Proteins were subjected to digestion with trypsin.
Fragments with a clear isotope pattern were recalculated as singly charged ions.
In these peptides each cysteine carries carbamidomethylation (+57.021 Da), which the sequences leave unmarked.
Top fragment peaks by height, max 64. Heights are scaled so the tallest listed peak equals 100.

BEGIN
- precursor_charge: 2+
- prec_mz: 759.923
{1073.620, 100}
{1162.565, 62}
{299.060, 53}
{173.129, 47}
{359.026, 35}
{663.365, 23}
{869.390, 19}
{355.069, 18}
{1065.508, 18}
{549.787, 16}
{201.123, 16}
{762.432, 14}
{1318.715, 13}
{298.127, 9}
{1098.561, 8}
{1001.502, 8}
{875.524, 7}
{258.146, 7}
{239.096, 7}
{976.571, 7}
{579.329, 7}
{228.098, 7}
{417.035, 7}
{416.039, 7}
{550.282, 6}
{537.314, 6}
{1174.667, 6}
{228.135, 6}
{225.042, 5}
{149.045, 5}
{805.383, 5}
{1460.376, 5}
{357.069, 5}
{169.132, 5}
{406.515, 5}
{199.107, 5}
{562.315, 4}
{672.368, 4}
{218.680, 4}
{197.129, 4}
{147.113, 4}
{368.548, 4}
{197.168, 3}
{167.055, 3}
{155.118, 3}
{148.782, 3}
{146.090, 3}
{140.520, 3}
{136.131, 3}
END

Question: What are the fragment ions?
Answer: 147.11 [y1]; 173.13 [a2]; 199.11 [int(TP)]; 201.12 [b2]; 258.15 [b3]; 537.31 [y10(2+)]; 562.32 [y5]; 579.33 [y11-NH3(2+)]; 663.37 [y6]; 762.43 [y7]; 875.52 [y8]; 976.57 [y9]; 1073.62 [y10]; 1174.67 [y11]; 1318.72 [y13]

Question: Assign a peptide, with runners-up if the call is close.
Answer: SIGSTPTLVTNTSLK
Match confidence: confident, 99%

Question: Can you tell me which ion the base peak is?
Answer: For m/z 1073.620, the assignment is y10: the last 10 residues (PTLVTNTSLK), charge 1+.

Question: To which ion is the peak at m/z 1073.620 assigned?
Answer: m/z 1073.620 is assigned as y10, that is, the last 10 residues (PTLVTNTSLK), charge 1+.

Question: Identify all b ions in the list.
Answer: b2 and b3.

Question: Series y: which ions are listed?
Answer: y1, y5, y6, y7, y8, y9, y10, y11 and y13.